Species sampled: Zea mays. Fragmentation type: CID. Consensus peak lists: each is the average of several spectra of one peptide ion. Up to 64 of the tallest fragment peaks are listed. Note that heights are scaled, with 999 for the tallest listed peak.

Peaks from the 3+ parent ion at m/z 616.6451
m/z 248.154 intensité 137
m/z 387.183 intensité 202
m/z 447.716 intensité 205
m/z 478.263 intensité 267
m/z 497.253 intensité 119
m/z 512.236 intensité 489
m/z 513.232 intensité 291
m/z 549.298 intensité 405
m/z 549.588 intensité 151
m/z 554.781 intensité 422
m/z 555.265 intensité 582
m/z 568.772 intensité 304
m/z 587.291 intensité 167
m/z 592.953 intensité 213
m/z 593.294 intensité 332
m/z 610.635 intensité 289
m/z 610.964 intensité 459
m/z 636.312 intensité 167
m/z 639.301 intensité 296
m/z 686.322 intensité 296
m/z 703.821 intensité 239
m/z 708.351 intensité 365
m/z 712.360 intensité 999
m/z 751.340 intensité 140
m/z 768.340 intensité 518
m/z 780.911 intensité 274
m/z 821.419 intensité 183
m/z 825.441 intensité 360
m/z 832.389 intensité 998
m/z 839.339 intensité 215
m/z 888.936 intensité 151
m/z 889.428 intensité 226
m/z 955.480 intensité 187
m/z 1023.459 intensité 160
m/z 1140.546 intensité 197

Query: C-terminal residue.
Lysine, K.

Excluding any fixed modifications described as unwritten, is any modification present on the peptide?
The answer is no.

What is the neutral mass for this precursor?
1846.913 Da, from (m/z − 1.00728) × 3.

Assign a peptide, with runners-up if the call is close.
#1 ALKEEHGEEIYAMVTK	0.99

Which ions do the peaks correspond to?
{"y2": 248.154, "internal KEE": 387.183, "b8++": 447.716, "y4": 478.263, "b9++": 512.236, "y5": 549.298, "y14+++": 555.265, "b10++": 568.772, "y15+++": 592.953, "y15+++ 13C": 593.294, "parent-H2O+++": 610.635, "parent-NH3+++": 610.964, "y11++": 639.301, "y12++": 703.821, "b6": 708.351, "y6": 712.360, "b13++": 751.340, "y13++": 768.340, "y7": 825.441, "y14++": 832.389, "y15++": 888.936, "y15++ 13C": 889.428, "b9": 1023.459, "y10": 1140.546}